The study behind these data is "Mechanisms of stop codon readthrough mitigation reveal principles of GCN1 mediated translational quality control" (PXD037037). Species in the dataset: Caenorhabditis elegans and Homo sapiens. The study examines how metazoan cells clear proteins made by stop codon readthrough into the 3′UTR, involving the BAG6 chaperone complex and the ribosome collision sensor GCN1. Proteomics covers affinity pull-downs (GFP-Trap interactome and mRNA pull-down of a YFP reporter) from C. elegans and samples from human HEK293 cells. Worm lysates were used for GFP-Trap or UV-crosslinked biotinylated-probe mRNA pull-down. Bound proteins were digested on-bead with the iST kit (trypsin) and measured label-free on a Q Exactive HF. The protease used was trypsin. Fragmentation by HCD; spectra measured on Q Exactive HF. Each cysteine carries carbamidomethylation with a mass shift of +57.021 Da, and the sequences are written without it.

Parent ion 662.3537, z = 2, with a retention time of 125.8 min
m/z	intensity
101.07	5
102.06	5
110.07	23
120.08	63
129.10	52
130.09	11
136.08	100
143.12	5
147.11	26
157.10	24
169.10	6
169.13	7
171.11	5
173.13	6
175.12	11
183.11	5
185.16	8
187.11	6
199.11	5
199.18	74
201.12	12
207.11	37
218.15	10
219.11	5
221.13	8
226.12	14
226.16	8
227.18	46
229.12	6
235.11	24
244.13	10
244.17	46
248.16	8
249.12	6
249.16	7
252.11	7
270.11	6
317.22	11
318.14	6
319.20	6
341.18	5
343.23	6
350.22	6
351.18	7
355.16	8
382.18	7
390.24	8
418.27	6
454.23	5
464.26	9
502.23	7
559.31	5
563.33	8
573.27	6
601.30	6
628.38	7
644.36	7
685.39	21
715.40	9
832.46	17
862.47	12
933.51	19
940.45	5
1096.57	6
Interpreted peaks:
147.11	y1
218.15	y2
317.22	y3
685.39	y7
832.46	y8
933.51	y9
157.10	b2
244.13	b3
130.09	y1-NH3
201.12	y2-NH3
226.12	b3-H2O
129.10	a2
270.11	internal GPD
120.08	immonium F
Sequence: GVSFTFGPDVVAK (prob. 99%)
Modifications: none | Elemental formula: C62H94N14O18 | Precursor error: +4.4 ppm | Share of listed intensity explained: 32% | Source protein: Serine/threonine-protein phosphatase PP1-alpha (gsp-1, Q27497) | Organism: Caenorhabditis elegans
Likely also present: LLYAFAEATVPK, charge 2, m/z 661.87; its peaks: b2 227.18, y2 244.17, y3 343.23, b3 390.24, y6 644.36, y7 715.40, y8 862.47, y10 1096.57